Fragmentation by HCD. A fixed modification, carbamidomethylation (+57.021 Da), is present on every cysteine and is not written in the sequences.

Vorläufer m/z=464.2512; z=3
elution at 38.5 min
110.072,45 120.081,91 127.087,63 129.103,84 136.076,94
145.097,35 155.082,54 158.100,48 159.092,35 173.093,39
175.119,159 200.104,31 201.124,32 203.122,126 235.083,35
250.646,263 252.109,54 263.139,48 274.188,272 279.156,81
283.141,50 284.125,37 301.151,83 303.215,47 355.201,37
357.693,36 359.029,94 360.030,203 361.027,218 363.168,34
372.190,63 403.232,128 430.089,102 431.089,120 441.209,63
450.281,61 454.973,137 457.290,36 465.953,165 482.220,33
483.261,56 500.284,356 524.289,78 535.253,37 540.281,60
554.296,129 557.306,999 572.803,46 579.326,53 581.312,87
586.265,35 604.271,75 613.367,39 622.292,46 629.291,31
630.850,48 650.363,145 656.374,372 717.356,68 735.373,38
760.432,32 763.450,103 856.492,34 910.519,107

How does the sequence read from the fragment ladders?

Given a precursor m/z of 464.2512 and a charge of 3+, the neutral mass equals 1389.732 Da.

The y series is read from the C-terminus and starts from water plus a proton (19.018):
y1 175.119: +156.101 = R
y2 274.188: +99.069 = V
y3 403.232: +129.044 = E
y4 500.284: +97.052 = P
y5 557.306: +57.022 = G
y6 656.374: +99.068 = V
y8 856.492: +200.118 = maybe L/I + S, or T + V; order not shown
Delta (MH+ - last y): 534.25 = unidentified residues

Series: b; read from: N-terminus; start: a proton (1.007):
b2 173.093: +172.086 = maybe A + T; order not shown
b3 301.151: +128.058 = Q
b4 372.190: +71.039 = A
b5 535.253: +163.063 = Y
b7 735.373: +200.120 = maybe L/I + S, or T + V; order not shown

Partial sequence: <172.086>QAY<200.120>VGPEVR.

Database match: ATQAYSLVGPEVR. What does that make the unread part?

- AT: calculated 172.085, observed 172.086
- SL: calculated 200.116, observed 200.120
Total: 1389.725 Da calculated, 1389.732 Da from the precursor.

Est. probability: 99%
Marked peaks:
mz,ion
136.076,imm Y
145.097,a(2)+
155.082,b(2)-H2O+
173.093,b(2)+
175.119,y(1)+
200.104,internal-QA
201.124,internal-SL
250.646,y(4)++
274.188,y(2)+
279.156,y(5)++
283.141,b(3)-H2O+
284.125,b(3)-NH3+
301.151,b(3)+
363.168,internal-QAY
372.190,b(4)+
403.232,y(3)+
483.261,y(4)-NH3+
500.284,y(4)+
535.253,b(5)+
540.281,y(5)-NH3+
557.306,y(5)+
604.271,b(6)-H2O+
656.374,y(6)+
717.356,b(7)-H2O+
735.373,b(7)+
856.492,y(8)+